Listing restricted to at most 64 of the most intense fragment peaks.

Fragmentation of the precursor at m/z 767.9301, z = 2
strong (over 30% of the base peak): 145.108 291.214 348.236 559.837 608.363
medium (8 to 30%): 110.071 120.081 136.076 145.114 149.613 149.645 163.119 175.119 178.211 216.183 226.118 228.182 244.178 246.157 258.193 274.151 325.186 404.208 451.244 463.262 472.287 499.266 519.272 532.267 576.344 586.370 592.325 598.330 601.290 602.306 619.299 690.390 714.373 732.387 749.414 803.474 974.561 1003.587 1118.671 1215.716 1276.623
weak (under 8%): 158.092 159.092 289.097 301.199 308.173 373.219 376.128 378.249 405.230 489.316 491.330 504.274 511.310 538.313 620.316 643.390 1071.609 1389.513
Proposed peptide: (+144.10)-VC(+57.02)QSLINLDGK(+144.10)
Est. probability: 99%
Modifications: an iTRAQ 4-plex tag on the N-terminus, carbamidomethylation on C2 and an iTRAQ 4-plex tag on K11
Chemical formula: C60[13C]6H115N17[15N]2O20S
Calculated monoisotopic mass: 1533.8428 Da
Share of listed intensity explained: 45%
Bond coverage: 10 of 10
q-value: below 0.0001
Protein match: Type 2 phosphatidylinositol 4,5-bisphosphate 4-phosphatase (Pip4p2, Q9CZX7)
Organism: Mus musculus
Measured neutral mass: 1533.846 Da
Interpreted peaks: 145.108 is intact tag, 216.183 is a1, 244.178 is b1, 291.214 is y1, 348.236 is y2, 376.128 is internal C(+57.02)QS, 404.208 is b2, 463.262 is y3, 504.274 is a3, 532.267 is b3, 576.344 is y4, 601.290 is b4-18, 619.299 is b4, 690.390 is y5, 714.373 is b5-18, 732.387 is b5, 803.474 is y6, 1003.587 is y8

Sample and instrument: The analysed material came from Mus musculus. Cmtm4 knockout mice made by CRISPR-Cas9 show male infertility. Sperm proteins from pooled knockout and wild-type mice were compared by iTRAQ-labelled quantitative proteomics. Conditions of this sample: material: sperm; itraq mix: Cmtm4 knockout and wild type. The peptides result from digestion with trypsin. Which instrument? Q Exactive.